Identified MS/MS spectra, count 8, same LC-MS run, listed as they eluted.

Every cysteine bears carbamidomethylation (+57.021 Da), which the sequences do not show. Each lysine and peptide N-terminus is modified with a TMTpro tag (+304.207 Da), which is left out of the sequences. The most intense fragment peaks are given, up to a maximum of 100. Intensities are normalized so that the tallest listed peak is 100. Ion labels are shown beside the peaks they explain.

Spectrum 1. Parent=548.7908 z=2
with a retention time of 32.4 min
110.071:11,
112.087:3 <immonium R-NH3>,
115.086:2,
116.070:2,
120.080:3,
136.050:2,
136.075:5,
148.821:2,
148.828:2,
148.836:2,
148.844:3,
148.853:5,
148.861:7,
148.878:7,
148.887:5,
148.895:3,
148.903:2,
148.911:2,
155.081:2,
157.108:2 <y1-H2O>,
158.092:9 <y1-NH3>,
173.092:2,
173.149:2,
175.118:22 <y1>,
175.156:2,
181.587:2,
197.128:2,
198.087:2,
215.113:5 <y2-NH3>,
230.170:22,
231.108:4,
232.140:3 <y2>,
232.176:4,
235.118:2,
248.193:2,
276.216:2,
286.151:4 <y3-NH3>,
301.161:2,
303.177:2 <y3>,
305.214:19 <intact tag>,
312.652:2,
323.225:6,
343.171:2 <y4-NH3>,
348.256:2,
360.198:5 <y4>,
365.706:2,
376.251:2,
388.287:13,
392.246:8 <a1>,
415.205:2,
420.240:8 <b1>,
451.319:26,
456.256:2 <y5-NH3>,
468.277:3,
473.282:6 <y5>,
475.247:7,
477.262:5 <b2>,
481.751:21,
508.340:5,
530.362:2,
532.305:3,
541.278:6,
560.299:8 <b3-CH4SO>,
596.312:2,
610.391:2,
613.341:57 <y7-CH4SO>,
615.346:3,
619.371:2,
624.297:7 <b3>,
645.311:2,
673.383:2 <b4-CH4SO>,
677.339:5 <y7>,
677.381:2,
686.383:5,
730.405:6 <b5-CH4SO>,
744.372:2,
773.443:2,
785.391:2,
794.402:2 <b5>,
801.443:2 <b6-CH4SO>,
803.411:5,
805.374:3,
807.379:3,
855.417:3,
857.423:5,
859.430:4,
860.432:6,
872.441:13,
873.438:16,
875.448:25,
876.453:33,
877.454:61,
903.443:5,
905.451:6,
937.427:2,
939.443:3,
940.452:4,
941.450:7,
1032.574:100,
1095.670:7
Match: DGM[Oxidation]LGAGR, 90%
Modifications: oxidation on M3
Formula: C38[13C]7H78N12[15N]2O15S
Calculated monoisotopic mass: 1095.5667 Da
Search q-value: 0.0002
Species: Mus musculus

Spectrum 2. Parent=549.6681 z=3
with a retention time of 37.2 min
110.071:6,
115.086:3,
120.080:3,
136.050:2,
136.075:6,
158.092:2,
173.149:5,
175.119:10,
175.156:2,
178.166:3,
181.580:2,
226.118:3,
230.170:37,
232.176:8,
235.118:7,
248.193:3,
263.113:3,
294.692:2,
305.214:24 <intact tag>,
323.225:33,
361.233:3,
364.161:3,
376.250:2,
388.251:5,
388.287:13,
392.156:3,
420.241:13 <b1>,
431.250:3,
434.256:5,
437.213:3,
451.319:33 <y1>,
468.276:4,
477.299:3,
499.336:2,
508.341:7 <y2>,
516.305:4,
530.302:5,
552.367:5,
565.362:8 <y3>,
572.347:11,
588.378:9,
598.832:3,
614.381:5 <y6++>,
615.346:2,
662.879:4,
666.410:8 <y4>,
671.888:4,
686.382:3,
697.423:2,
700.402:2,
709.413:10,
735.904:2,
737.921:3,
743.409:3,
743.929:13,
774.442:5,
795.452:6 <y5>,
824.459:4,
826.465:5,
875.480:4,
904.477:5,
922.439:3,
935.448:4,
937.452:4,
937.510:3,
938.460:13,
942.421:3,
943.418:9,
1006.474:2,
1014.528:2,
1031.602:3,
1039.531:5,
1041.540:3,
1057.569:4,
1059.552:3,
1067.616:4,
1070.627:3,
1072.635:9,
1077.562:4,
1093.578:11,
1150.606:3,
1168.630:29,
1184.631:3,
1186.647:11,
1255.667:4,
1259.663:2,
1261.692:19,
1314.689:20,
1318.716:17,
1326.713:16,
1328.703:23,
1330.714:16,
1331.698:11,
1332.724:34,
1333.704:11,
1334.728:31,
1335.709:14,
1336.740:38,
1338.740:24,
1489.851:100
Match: DKETGGK, 90%
Modifications: only the fixed ones
Formula: C53[13C]21H126N12[15N]6O22
Calculated monoisotopic mass: 1645.9821 Da
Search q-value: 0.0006
Species: Mus musculus

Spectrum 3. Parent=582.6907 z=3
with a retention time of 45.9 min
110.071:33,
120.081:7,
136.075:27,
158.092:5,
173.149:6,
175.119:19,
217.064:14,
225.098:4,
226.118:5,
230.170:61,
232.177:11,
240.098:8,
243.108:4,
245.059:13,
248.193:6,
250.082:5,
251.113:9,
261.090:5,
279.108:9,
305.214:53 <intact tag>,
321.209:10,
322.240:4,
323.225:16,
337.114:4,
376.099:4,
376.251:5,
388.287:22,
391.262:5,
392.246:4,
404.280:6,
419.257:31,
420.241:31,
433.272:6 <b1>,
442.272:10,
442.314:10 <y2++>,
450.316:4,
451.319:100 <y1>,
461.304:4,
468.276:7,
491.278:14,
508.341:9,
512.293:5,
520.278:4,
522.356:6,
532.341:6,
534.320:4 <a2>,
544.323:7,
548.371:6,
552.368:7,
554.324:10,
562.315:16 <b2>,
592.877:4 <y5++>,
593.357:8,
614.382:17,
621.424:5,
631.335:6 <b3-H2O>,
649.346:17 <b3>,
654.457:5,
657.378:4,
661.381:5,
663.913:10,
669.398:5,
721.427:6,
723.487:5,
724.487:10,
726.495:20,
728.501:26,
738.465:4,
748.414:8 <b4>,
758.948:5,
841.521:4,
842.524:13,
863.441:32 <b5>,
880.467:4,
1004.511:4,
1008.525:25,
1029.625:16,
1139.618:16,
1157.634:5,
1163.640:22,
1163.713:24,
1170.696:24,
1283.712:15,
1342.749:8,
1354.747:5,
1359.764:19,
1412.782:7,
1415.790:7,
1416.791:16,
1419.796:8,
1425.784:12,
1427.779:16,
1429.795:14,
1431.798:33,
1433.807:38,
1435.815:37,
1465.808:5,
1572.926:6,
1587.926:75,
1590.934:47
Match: QESVDKK, 90%
Modifications: only the fixed ones
Formula: C58[13C]21H135N13[15N]6O23
Calculated monoisotopic mass: 1745.0505 Da
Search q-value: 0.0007
Species: Mus musculus

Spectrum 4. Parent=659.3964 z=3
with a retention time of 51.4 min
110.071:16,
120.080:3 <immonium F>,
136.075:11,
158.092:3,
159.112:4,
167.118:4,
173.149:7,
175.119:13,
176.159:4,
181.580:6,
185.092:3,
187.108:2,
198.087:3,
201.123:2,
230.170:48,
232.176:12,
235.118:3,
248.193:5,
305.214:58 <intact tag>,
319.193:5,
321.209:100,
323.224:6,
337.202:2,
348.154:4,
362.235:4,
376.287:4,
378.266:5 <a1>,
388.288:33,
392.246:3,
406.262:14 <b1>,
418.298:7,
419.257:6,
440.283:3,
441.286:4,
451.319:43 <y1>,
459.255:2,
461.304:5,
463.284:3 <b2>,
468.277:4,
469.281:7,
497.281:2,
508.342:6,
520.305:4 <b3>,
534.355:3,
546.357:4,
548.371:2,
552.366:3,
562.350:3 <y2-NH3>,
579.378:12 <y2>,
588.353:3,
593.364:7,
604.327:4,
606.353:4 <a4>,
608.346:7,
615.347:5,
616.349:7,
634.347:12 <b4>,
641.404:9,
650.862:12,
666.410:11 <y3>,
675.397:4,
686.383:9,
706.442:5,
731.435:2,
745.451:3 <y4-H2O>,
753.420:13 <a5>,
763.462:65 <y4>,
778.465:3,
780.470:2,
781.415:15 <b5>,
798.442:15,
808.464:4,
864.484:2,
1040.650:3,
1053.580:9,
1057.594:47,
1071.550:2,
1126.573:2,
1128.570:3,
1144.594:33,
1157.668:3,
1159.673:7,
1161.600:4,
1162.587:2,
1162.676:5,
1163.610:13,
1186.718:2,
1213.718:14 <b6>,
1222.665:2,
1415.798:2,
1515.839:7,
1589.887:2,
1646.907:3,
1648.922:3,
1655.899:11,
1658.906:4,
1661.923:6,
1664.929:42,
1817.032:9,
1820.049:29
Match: TGGNFKPSQK, 99%
Modifications: only the fixed ones
Formula: C70[13C]21H149N17[15N]6O24
Calculated monoisotopic mass: 1975.1672 Da
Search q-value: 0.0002
Species: Mus musculus

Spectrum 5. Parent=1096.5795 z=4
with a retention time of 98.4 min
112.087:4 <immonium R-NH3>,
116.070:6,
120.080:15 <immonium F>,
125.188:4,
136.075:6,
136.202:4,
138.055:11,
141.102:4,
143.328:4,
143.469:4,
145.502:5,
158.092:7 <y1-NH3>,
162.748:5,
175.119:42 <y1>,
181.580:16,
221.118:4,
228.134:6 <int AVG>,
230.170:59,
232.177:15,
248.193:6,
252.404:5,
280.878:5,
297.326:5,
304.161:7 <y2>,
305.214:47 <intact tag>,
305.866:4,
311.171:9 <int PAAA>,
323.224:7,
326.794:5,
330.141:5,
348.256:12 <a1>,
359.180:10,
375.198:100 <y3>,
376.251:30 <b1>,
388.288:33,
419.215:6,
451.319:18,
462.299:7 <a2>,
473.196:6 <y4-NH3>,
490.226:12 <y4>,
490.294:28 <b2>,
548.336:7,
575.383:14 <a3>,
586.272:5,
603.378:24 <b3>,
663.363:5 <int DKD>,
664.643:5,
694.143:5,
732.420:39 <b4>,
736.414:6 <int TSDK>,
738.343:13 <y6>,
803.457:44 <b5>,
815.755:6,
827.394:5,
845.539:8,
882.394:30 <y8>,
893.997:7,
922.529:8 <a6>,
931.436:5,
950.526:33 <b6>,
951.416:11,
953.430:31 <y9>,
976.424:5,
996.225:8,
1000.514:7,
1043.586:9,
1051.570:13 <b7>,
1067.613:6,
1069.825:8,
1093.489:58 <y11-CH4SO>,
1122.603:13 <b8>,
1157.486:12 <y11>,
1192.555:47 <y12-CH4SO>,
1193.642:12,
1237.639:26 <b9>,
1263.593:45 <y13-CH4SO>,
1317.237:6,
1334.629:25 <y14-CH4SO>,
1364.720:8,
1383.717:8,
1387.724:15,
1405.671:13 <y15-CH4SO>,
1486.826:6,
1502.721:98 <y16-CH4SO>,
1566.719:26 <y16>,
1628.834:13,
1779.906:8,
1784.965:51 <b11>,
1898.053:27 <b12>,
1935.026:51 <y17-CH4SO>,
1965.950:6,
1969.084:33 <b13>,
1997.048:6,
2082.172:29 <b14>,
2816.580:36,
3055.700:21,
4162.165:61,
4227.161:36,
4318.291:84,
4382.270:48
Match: ANLEAFTADKDIAITSDKPAAAVGM[Oxidation]AGSFTDAER, 99%
Modifications: oxidation on M25
Formula: C172[13C]21H311N43[15N]6O63S
Calculated monoisotopic mass: 4382.2886 Da
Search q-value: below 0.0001
Species: Mus musculus

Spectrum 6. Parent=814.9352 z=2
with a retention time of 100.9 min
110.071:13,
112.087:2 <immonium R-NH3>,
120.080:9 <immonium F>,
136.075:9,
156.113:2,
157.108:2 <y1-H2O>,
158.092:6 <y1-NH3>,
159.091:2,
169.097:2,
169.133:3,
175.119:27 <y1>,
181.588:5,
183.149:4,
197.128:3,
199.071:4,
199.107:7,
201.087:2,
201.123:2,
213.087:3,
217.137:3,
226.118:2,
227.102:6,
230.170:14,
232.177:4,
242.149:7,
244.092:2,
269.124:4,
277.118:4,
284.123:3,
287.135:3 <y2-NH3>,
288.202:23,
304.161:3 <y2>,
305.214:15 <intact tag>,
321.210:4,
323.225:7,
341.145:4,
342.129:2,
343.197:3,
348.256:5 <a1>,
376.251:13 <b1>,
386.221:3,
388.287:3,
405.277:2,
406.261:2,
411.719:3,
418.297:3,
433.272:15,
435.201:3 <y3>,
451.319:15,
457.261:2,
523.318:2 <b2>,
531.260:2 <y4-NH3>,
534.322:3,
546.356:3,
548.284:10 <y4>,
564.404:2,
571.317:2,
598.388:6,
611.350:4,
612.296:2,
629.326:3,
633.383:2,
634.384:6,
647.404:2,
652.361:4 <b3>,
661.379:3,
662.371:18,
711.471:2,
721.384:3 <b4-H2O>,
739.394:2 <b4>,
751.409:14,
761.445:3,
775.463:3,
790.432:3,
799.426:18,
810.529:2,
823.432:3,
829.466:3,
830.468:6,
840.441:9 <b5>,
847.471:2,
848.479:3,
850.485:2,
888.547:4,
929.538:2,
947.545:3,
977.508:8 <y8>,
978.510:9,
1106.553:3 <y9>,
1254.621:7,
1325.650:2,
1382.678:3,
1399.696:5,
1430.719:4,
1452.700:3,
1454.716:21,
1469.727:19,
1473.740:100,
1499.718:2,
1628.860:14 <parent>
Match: AFESTLQLMER, 99%
Modifications: only the fixed ones
Formula: C65[13C]7H118N16[15N]2O22S
Calculated monoisotopic mass: 1627.8564 Da
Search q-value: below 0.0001
Species: Mus musculus
Another precursor seems to contribute: QTQVSVLPEGGETPLFK/3 at m/z 813.46, with y1 451.319, b2 534.322, y2 598.388, y3 711.471, b4 761.445, b5 848.479, b6 947.545

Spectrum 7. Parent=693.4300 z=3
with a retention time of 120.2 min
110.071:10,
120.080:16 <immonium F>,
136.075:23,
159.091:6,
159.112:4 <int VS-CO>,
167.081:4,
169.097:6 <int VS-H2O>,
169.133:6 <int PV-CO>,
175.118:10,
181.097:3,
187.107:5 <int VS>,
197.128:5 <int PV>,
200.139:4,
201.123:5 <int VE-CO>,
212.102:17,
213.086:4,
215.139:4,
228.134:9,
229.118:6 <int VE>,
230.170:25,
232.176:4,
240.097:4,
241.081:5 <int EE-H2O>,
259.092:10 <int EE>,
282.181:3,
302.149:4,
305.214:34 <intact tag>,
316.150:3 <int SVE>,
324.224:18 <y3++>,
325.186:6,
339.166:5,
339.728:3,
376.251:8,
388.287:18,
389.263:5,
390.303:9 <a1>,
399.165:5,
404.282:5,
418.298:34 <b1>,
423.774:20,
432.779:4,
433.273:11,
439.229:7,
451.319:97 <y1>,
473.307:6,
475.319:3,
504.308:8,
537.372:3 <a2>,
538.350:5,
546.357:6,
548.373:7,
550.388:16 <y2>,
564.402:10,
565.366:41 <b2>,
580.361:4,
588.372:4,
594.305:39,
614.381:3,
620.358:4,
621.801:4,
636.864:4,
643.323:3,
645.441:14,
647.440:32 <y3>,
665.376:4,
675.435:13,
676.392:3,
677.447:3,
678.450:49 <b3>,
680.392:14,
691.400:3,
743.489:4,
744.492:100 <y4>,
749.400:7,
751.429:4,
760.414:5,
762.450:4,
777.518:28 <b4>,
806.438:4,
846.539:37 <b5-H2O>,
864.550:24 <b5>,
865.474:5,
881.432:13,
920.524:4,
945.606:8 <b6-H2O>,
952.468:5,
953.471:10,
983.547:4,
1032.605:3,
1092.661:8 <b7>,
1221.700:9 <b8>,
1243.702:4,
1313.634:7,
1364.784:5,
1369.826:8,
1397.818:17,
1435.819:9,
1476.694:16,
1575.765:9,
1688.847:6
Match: IFIVSVEELPPVK, 99%
Modifications: only the fixed ones
Formula: C87[13C]14H166N16[15N]4O25
Calculated monoisotopic mass: 2077.2684 Da
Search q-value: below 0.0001
Species: Mus musculus

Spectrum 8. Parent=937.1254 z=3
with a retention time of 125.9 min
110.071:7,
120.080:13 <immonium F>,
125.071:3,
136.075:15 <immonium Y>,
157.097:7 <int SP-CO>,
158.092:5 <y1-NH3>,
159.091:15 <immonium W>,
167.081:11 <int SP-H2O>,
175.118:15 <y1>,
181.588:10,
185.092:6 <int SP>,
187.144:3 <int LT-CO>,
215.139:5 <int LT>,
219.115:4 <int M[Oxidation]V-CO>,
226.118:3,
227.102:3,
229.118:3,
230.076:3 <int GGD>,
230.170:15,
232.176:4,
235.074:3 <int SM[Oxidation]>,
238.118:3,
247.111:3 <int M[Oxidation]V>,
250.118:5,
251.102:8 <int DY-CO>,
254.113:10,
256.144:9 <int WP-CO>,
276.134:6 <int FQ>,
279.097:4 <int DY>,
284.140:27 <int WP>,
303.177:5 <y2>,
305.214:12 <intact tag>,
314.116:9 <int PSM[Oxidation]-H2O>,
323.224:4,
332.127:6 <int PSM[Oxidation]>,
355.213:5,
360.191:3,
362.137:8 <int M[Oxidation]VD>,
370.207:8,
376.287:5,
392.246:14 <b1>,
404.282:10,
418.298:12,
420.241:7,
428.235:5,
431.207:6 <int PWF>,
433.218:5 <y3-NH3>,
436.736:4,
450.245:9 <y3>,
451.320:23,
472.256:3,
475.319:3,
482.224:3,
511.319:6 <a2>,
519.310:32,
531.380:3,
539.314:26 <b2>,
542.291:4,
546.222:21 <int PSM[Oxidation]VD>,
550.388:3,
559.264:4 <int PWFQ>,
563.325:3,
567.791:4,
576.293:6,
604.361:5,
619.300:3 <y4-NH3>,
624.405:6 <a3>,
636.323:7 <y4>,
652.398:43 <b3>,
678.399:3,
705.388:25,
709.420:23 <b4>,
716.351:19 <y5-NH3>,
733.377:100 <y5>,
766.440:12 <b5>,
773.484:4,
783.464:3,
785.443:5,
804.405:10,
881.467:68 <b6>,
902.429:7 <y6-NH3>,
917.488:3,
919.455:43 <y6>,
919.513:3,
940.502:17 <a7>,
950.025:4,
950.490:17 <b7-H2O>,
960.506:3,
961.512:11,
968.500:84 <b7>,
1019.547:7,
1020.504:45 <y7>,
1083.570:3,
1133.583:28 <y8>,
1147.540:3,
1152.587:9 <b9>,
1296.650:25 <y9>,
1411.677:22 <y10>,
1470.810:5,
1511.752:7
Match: SFLGGDSPSM[Oxidation]VDYLTWPWFQR, 99%
Modifications: oxidation on M10
Formula: C125[13C]7H186N28[15N]2O36S
Calculated monoisotopic mass: 2808.3542 Da
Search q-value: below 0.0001
Species: Mus musculus

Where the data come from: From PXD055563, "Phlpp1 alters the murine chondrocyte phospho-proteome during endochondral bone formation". The sample comes from Mus musculus. Protease used: trypsin. Instrument = Orbitrap Fusion Lumos.